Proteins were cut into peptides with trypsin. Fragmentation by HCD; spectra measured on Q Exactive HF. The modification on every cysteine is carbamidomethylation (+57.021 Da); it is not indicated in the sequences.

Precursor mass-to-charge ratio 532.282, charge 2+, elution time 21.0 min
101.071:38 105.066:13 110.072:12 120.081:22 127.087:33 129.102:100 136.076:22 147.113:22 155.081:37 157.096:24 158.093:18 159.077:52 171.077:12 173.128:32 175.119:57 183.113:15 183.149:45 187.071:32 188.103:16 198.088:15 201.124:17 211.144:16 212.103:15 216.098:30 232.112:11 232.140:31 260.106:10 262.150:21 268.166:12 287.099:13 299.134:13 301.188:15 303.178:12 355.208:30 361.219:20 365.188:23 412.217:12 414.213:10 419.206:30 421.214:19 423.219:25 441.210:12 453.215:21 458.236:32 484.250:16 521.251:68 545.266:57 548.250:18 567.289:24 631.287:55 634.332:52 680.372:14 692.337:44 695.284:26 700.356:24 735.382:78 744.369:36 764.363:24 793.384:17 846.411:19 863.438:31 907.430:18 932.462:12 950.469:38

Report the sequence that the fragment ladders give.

Neutral precursor mass: 1062.549 Da, from m/z 532.282 at charge 2+.

y series, C-terminal end first, starting from the mass of water plus a proton (19.018):
y1 175.119: +156.101 = R
y2 262.150: +87.031 = S
y3 361.219: +99.069 = V
y4 521.251: +160.032 = C(+57.02)
y5 634.332: +113.081 = L/I
y6 735.382: +101.050 = T
y7 863.438: +128.056 = Q
y8 950.469: +87.031 = S
MH+ minus the last y ion: 113.09 = L/I

The spectrum is assigned to LSQTICVSR, calculated mass 1062.549 Da. These steps cannot tell L from I.

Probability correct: 99%
Ions assigned:
101.07 Imm-Q
158.09 y(1)-NH3
173.13 a(2)
175.12 y(1)
183.11 b(2)-H2O
201.12 b(2)
262.15 y(2)
301.19 a(3)
361.22 y(3)
412.22 b(4)-H2O
423.22 y(7)-H2O(2+)
521.25 y(4)
634.33 y(5)
735.38 y(6)
846.41 y(7)-NH3
863.44 y(7)
932.46 y(8)-H2O
950.47 y(8)